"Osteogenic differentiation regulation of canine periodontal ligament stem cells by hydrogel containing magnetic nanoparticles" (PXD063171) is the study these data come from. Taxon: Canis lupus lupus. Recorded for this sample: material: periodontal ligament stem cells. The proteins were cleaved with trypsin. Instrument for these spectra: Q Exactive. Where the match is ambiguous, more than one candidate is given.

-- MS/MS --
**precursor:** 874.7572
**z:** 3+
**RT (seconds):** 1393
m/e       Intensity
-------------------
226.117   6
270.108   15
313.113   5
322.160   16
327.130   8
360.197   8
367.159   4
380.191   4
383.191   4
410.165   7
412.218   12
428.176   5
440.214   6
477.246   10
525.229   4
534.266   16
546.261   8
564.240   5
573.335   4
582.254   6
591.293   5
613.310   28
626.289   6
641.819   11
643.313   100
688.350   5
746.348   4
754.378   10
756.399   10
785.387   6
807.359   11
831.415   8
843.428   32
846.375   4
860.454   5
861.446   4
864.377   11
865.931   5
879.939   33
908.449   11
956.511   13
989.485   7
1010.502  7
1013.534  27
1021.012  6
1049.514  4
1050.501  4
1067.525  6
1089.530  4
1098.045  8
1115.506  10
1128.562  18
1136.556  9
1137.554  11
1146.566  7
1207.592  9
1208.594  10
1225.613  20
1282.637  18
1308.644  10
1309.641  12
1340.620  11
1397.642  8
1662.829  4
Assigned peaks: 360.20 y3; 546.26 y5; 643.31 y6; 322.16 y6(2+); 756.40 y7; 843.43 y8; 956.51 y9; 1013.53 y10; 1128.56 y11; 1225.61 y12; 613.31 y12(2+); 1282.64 y13; 641.82 y13(2+); 754.38 y15(2+); 831.42 y17(2+); 879.94 y18(2+); 908.45 y19(2+); 1021.01 y21(2+); 1049.51 y22(2+); 1098.05 y23(2+); 1146.57 y24(2+); 428.18 b5; 525.23 b6; 582.25 b7; 807.36 b9; 864.38 b10; 1115.51 b13; 1340.62 b15; 1397.64 b16; 626.29 y6-17; 1207.59 y12-18; 1208.59 y12-17; 1089.53 y23-17(2+); 1137.55 y24-18(2+); 313.11 b4-18; 410.17 b5-18; 564.24 b7-18; 846.38 b10-18; 226.12 int. PQ; 270.11 int. GPN(+0.98); 327.13 int. GPN(+0.98)G; 380.19 int. PGPQ; 383.19 int. PN(+0.98)GL; 477.25 int. PPGPQ; 534.27 int. PPGPQG
Interpretation: GDTGPPGPQGPPGPQGPN(+0.98)GLSIPGEQGR (confident)
Molecular formula: C111H172N34O40 | Theoretical neutral mass: 2621.2470 Da | Mass error: +1.1 ppm | Intensity explained: 83% | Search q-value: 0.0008 | Protein match: Collagen alpha-1(XII) chain (COL12A1, A0A8I3NL35) | Residues: 2781-2808 | Taxon: Canis lupus